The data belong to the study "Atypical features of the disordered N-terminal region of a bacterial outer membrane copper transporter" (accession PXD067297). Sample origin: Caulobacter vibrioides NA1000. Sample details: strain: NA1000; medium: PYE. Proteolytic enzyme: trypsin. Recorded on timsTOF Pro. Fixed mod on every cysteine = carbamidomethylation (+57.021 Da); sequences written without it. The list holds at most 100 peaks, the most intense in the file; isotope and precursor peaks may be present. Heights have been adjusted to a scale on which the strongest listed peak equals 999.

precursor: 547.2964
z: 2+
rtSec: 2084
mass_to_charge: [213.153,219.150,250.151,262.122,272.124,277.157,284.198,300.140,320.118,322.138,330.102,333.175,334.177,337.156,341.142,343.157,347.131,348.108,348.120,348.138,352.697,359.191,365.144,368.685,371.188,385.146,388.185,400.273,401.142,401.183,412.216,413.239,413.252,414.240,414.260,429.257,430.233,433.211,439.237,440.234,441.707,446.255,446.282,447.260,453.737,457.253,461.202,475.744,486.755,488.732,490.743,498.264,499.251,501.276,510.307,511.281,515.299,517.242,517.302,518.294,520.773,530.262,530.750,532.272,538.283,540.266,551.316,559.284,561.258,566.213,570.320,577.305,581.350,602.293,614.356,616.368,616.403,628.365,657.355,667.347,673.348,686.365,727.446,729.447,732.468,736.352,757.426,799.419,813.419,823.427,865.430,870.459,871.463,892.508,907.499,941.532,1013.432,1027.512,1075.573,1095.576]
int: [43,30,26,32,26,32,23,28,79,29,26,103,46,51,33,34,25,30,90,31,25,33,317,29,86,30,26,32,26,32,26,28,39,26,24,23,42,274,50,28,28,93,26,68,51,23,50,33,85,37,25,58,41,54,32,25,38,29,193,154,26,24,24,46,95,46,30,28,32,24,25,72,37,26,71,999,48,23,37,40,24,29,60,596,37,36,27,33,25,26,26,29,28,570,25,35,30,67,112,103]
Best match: SNYLVALEGK, 99%
Modifications: none
Molecular formula: C49H80N12O16
Precursor error: -3.0 ppm
Share of listed intensity explained: 52%
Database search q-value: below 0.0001
Organism: Caulobacter vibrioides
Residues whose order the peaks leave open: S1-N2, E8-K10
Ions assigned: y3 (333.175) | y4 (446.255) | y5 (517.302) | y6 (616.368) | y7 (729.447) | y8 (892.508) | b3 (365.144) | b5 (577.305) | y5-H2O^2 (250.151) | b3-H2O (347.131) | b3-NH3 (348.120) | b4-NH3 (461.202) | b5-H2O (559.284) | a3 (337.156) | precursor-H2O^2 (538.283) | int(LVA) (284.198) | int(ALEG) (371.188) | int(VALE) (413.239) | int(YLVA) (447.260) | y3+i (334.177)